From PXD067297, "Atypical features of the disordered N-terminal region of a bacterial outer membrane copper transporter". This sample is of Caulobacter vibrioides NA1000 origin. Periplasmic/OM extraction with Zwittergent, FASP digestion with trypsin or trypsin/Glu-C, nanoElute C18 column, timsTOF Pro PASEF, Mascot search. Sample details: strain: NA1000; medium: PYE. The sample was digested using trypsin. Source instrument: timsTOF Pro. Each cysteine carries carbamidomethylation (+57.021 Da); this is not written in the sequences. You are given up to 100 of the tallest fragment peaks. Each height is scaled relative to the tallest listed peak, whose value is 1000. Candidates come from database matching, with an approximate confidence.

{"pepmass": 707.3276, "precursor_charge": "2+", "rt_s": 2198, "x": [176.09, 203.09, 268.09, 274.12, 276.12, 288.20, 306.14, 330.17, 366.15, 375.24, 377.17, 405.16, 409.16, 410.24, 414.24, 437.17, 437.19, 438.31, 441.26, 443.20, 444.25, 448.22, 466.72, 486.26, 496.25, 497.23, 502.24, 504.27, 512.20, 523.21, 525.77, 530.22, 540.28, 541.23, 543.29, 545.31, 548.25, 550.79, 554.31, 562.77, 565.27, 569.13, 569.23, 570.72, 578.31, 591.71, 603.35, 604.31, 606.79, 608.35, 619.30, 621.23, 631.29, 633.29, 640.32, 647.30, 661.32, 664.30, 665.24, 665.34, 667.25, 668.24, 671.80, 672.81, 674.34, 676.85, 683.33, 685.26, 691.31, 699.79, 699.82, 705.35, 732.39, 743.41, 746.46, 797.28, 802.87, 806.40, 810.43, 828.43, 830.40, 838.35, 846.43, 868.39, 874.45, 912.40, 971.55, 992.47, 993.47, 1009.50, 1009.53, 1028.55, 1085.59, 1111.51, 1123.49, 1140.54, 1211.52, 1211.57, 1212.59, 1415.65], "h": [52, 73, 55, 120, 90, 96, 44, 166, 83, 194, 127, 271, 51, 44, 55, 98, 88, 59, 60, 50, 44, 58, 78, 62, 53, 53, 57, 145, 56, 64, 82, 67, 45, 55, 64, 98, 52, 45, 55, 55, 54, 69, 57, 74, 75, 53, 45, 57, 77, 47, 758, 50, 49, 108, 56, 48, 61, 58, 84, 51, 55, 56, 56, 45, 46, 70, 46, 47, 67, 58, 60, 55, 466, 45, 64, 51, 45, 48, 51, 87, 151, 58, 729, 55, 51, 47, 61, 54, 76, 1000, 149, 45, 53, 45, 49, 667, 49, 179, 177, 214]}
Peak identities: [(274.12, "b3"), (288.20, "y2"), (330.17, "internal ESI"), (375.24, "y3"), (405.16, "b4"), (486.26, "y4-H2O"), (496.25, "y8-H2O^2+"), (504.27, "y4"), (619.30, "y5"), (665.24, "b6-NH3"), (732.39, "y6"), (828.43, "y7-H2O"), (846.43, "y7"), (992.47, "y8-NH3"), (1009.50, "y8"), (1123.49, "y9-NH3"), (1140.54, "y9"), (1211.57, "y10")]
Best hit: AMAMYNLDESIR, very strong, 99%
Formula: C59H96N16O20S2 | Theoretical neutral mass: 1412.6428 Da | Precursor error: -1.5 ppm | Intensity explained: 49% | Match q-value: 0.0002 | Protein match: Isocitrate dehydrogenase [NADP] (CCNA_02607, A0A0H3C9I5) | Location: 177-188 | Observed mass: 1412.641 Da | Cleavage: one end was not made by the enzyme | Order taken from the database: A1-M2, I11-R12